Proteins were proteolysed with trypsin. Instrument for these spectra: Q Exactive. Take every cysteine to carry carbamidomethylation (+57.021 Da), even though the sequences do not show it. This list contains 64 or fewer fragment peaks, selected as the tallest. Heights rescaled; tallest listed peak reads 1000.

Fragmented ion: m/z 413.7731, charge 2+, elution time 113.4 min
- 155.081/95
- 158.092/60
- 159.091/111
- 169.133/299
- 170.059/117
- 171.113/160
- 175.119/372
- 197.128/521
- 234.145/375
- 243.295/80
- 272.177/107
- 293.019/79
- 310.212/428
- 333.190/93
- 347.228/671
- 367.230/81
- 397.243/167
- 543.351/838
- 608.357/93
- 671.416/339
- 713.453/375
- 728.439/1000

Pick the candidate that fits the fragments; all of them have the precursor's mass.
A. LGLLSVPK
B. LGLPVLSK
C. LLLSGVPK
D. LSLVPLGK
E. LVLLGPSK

Option B: LGLPVLSK.

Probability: 99%
Fragment assignments:
543.35,y5
347.23,y3
310.21,internal LPV
234.15,y2
713.45,y7
397.24,internal PVLS
171.11,b2
272.18,y5^2+